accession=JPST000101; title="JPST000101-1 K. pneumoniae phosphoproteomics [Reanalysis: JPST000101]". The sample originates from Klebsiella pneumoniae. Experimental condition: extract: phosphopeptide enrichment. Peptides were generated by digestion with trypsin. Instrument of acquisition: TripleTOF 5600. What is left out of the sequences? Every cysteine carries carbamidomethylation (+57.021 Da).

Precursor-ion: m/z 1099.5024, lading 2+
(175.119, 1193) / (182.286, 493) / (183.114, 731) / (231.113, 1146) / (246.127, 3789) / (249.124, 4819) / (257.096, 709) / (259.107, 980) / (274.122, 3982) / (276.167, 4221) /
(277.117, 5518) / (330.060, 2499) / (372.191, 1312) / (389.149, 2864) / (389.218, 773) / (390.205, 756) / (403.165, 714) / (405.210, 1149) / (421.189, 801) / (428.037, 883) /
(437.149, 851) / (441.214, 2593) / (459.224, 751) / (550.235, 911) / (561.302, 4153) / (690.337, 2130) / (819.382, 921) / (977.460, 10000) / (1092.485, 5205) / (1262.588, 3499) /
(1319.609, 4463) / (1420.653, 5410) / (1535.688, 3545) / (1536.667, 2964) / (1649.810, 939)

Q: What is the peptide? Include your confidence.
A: EFICIDTGGIDGTEEGVETR - confident, 99%

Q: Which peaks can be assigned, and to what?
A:
m/z 175.12: y1
m/z 246.13: internal IC-CO
m/z 249.12: a2
m/z 259.11: b2-H2O
m/z 274.12: internal IC
m/z 276.17: y2
m/z 277.12: b2
m/z 372.19: b3-H2O
m/z 389.15: internal CID
m/z 390.21: b3
m/z 405.21: y3
m/z 421.19: internal FIC
m/z 550.24: b4
m/z 561.30: y5
m/z 690.34: y6
m/z 819.38: y7
m/z 977.46: y9
m/z 1092.49: y10
m/z 1262.59: y12
m/z 1319.61: y13
m/z 1420.65: y14
m/z 1535.69: y15

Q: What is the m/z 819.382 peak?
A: m/z 819.382 represents y7, namely the last 7 residues (EEGVETR), charge 1+.

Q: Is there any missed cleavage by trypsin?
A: No missed sites.

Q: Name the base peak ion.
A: The signal at m/z 977.460 is annotated y9: the last 9 residues (GTEEGVETR), charge 1+.